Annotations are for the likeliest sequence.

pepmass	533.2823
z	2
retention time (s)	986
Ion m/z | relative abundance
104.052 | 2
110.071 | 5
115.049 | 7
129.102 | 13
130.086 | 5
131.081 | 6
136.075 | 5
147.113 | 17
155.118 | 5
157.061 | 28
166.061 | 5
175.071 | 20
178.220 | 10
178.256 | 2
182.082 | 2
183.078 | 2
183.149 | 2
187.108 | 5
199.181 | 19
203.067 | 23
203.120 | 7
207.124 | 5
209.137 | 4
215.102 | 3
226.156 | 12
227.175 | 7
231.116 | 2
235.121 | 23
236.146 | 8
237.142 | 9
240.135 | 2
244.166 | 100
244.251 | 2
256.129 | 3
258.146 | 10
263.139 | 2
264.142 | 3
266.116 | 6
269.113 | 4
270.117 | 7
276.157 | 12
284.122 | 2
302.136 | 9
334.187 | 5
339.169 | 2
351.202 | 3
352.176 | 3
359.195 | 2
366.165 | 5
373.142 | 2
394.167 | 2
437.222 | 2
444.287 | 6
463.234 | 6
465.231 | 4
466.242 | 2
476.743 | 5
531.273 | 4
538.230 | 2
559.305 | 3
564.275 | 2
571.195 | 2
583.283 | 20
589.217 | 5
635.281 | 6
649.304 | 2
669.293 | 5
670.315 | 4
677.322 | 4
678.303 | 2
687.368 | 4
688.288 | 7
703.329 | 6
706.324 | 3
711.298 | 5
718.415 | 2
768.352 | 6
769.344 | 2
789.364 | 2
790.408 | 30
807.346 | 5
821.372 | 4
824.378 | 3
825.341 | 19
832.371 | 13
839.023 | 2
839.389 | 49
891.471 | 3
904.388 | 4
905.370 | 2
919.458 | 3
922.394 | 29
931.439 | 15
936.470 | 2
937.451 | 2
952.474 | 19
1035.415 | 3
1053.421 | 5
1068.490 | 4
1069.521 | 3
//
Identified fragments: y1 +K = 147.113, y2 +E = 276.157, y6 = 669.293, y7 +V = 768.352, y8 +A = 839.389, y9 +L = 952.474, y9++ = 476.743, b2 +IL = 227.175, b8 = 790.408, b9 +E = 919.458, y1-H2O = 129.102, y1-NH3 = 130.086, y2-H2O = 258.146, y5-H2O++ = 269.113, y8-H2O = 821.372, a2 = 199.181
Peptide candidates:
#1 ILAVNAADEK with a sodium ion in place of a proton (+21.982 Da); the site is not settled, 0.90
Measured neutral mass: 1064.550 Da

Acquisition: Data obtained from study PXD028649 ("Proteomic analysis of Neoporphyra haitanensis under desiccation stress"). The biological source of the sample is Pyropia haitanensis. Experimental condition: material: thalli; treatment: desiccation to 5% relative water content. Cleaved with trypsin. Fragmentation: HCD; instrument: Orbitrap Fusion Lumos.